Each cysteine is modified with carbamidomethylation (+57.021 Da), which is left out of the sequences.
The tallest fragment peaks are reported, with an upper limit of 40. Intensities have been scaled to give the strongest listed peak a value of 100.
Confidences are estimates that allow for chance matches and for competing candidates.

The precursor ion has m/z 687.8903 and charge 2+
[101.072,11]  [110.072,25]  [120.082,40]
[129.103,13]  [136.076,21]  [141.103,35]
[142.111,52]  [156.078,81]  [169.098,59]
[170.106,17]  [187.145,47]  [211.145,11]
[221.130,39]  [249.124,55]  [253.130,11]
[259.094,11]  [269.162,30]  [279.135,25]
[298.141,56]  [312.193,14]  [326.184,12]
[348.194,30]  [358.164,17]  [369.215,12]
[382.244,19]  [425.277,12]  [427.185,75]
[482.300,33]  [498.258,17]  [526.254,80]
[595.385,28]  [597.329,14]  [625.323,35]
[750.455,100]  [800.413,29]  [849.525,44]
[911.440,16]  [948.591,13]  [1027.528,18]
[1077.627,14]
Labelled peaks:
156.078 y1+ +H
269.162 y2+ +L
382.244 y3+ +L
750.455 y7+
849.525 y8+ +V
948.591 y9+ +V
1077.627 y10+ +E
169.098 b2+ +PA
298.141 b3+ +E
427.185 b4+ +E
526.254 b5+ +V
625.323 b6+ +V
141.103 a2+
498.258 a5+
597.329 a6+
259.094 internal EE
358.164 internal EEV
369.215 internal PASI
482.300 internal PASIL
595.385 internal PASILL
110.072 imm. H
Best hit: PAEEVVPASILLH
Reliability: firm, 99%
Competing matches: none found
Precursor mass error: +7.7 ppm
Intensity explained: 63%
Backbone bonds with an ion: 8 of 12
Precursor neutral mass: 1373.766 Da

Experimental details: The sample was sourced from Homo sapiens. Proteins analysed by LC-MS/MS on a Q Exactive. Recorded for this sample: method: Q Exactive, LC-MS/MS. Fragmentation technique: HCD.